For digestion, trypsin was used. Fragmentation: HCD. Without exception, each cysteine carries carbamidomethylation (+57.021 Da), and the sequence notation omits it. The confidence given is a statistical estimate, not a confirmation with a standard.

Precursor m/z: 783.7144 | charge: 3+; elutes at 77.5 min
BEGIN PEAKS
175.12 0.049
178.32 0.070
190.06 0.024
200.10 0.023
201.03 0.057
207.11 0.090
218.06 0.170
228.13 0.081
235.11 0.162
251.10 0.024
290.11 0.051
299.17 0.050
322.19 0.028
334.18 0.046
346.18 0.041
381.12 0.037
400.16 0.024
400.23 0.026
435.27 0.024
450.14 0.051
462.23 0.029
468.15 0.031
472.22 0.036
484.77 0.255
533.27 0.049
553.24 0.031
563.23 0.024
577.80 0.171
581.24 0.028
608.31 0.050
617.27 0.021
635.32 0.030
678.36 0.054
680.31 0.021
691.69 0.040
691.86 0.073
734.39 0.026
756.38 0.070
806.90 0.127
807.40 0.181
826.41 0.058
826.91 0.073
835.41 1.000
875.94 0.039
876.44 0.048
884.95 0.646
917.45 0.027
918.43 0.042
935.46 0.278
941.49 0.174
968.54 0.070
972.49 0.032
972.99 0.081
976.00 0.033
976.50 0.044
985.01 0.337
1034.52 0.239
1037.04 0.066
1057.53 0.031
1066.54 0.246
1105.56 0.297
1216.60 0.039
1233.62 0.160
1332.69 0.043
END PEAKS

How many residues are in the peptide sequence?
It has 21 residues.

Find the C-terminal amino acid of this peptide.
Arginine, R.

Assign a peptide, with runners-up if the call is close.
GCYSLVGTELDADGQIRNPQR - 0.99

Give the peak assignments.
835.41 (y15^2), 884.95 (y16^2), 985.01 (y18^2), 484.77 (y8^2), 1066.54 (y19^2), 807.40 (y14^2 isotope), 941.49 (y17^2), 577.80 (y10^2), 218.06 (b2), 806.90 (y14^2), 826.91 (y15-17^2), 691.86 (y12^2), 968.54 (y8), 756.38 (y13^2), 826.41 (y15-18^2), 450.14 (b4-18), 299.17 (internal GQI), 175.12 (y1), 876.44 (y16-17^2), 976.50 (y18-17^2), 918.43 (b17^2), 875.94 (y16-18^2), 381.12 (b3), 976.00 (y18-18^2), 468.15 (b4), 1057.53 (y19-18^2), 553.24 (a5), 635.32 (y11^2), 581.24 (b5), 400.23 (y3), 251.10 (internal YS), 563.23 (b5-18), 190.06 (a2), 680.31 (b6)

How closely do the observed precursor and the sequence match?
That is an error of +1.5 ppm, since the calculated m/z is 783.7132.

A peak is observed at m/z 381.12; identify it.
The identity of the m/z 381.12 peak is b3: the first 3 residues (GCY), charge 1+.